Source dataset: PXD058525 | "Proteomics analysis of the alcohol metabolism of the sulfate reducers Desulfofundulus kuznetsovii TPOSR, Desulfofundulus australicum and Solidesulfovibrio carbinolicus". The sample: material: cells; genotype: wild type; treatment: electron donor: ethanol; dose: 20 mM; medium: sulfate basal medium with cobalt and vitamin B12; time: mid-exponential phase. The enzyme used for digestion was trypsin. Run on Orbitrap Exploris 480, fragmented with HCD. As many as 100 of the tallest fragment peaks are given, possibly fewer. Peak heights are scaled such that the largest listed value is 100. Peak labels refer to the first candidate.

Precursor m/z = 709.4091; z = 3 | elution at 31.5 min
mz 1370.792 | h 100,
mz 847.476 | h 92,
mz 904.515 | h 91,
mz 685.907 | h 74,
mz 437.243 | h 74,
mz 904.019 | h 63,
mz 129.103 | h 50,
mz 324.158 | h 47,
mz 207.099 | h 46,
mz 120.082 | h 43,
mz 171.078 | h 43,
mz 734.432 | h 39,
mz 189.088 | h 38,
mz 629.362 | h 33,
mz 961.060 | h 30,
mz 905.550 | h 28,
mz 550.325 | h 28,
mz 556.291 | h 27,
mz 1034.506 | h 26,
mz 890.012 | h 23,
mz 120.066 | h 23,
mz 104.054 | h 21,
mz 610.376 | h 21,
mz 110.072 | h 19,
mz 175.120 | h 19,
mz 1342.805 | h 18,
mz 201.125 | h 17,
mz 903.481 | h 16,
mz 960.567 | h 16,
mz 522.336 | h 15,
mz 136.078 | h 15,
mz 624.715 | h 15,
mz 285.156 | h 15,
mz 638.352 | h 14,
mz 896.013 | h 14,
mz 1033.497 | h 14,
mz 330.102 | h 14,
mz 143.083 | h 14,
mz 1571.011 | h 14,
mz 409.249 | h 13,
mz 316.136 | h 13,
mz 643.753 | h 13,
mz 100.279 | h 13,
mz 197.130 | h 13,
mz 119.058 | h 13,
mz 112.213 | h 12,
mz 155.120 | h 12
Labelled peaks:
ion	m/z
y1	120.066
y2	207.099
b6	610.376
b9	905.550
b12^2	629.362
b13	1370.792
b13^2	685.907
b14^2	734.432
b16^2	847.476
b17^2	904.019
b18^2	960.567
y2-H2O	189.088
a13	1342.805
internal PV	197.130
internal VT	201.125
internal PPE	324.158
internal LPPE	437.243
internal PPELL	550.325
immonium H	110.072
b17^2 isotope	904.515
b18^2 isotope	961.060
Candidates:
1) RSPVLGPVVTNHLPPELLST	90%
Modifications: none
Elemental formula: C96H160N26O28
Mass error: +7.5 ppm
Matched intensity: 64%
Bonds covered: 9 of 19
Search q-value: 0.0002
Neutral mass: 2125.205 Da
Stretches of unproven order: R1-G6, P7-V9, T10-H12, P15-E16